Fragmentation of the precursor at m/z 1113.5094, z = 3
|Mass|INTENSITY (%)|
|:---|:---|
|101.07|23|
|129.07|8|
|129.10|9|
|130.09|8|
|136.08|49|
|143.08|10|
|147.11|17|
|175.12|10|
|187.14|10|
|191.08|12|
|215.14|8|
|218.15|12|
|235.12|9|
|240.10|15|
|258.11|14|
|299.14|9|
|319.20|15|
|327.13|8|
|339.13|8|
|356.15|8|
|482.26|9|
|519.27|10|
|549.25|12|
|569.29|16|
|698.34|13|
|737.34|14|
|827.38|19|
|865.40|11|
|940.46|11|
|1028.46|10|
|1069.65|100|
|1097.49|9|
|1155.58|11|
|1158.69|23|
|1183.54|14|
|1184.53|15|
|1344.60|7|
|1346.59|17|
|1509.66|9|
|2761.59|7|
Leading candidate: SMQPHGVQYSVEQSGTLYYNELEESYTAK (very strong)
Calculated monoisotopic mass: 3337.5085 Da; Precursor error: -0.6 ppm; Bond coverage: 13 of 28; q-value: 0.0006; Observed mass: 3337.506 Da; Termini: one end was not made by the enzyme; Order not shown by the fragments: S1-V7, S10-L17, N20-E21
Fragment matches:
imm Y 136.08
imm Q 101.07
y7 827.38
y1 147.11
y5 569.29
internal EQ-H2O 240.10
y3 319.20
y10 13C 1184.53
b7 737.34
internal EQ 258.11
y10 1183.54
y6 698.34
y2 218.15
a2 191.08
b10-H2O^2 549.25
y8 940.46
b8 865.40
internal PHGVQ 519.27
b9 1028.46
internal TL-CO 187.14
internal PH 235.12
y1-H2O 129.10
b10-H2O 1097.49
y4 482.26
y12 1509.66
internal TL 215.14
y1-NH3 130.09

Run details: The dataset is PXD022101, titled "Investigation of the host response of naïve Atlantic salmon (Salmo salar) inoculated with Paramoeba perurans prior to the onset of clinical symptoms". The sample analysed here came from Salmo salar. Experimental condition: material: blood serum. Proteolysis: trypsin. The peptide ions were fragmented by HCD; the mass spectrometer was Q Exactive.